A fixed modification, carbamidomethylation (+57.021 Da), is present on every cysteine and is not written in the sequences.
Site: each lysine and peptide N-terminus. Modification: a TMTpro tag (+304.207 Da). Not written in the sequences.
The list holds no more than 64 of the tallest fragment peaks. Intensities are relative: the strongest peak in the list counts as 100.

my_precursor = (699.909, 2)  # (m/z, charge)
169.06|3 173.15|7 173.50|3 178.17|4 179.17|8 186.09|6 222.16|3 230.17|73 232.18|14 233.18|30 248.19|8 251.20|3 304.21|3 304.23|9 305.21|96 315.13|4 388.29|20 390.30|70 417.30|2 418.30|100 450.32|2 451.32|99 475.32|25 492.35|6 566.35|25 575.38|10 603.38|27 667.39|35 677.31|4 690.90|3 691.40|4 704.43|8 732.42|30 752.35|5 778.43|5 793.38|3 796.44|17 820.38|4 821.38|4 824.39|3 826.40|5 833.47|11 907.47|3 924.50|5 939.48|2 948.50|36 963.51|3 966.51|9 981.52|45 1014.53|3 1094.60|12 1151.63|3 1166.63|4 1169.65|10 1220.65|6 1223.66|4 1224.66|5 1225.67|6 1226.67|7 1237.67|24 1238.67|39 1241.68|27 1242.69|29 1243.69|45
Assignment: IGQETDK
Estimated confidence: 70%
Could also be: LGQETDK (confidence 30%)
Measured neutral mass: 1397.803 Da
Peak labels (first sequence):
* 186.09 = int. GQ
* 305.21 = whole tag
* 315.13 = int. GQE
* 390.30 = a1
* 418.30 = b1
* 451.32 = y1
* 475.32 = b2
* 566.35 = y2
* 575.38 = a3
* 603.38 = b3
* 667.39 = y3
* 690.90 = p-H2O++
* 691.40 = p-NH3++
* 704.43 = a4
* 732.42 = b4
* 778.43 = y4-H2O
* 796.44 = y4
* 833.47 = b5
* 907.47 = y5-NH3
* 924.50 = y5
* 948.50 = b6
* 963.51 = y6-H2O
* 981.52 = y6

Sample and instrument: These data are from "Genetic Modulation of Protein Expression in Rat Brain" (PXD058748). Species: Rattus norvegicus. The sample: material: whole brain. For digestion, trypsin was used. Mass spectrometer Orbitrap Fusion, fragmentation HCD.